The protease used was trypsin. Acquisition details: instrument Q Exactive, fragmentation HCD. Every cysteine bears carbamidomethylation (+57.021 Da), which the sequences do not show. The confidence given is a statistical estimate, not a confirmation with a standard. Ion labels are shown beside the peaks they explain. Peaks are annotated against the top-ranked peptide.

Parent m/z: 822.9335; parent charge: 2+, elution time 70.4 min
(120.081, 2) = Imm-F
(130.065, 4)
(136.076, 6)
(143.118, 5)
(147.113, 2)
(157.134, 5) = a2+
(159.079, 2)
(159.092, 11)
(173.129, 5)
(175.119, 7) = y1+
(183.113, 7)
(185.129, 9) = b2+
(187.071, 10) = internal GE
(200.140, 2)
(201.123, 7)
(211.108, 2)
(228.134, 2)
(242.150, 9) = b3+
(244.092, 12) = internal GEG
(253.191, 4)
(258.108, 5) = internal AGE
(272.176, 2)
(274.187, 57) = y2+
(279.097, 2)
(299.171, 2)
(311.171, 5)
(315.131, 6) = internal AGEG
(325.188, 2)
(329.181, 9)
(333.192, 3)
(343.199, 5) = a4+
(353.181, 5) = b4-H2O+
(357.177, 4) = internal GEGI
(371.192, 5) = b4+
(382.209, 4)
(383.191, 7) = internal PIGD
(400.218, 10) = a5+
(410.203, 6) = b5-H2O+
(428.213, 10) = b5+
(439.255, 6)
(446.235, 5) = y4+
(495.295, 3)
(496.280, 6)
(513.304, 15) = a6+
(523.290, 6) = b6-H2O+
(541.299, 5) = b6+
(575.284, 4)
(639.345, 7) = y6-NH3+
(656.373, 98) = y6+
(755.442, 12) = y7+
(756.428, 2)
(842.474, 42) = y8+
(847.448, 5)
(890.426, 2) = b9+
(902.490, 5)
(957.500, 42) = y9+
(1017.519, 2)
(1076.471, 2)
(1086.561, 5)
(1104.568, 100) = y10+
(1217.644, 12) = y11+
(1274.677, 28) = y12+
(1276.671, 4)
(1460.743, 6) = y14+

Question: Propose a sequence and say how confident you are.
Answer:
1) LAGEGIFDSVPIGDVR - 0.99

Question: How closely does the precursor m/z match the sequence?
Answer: That is an error of +0.3 ppm, since the calculated m/z is 822.9332.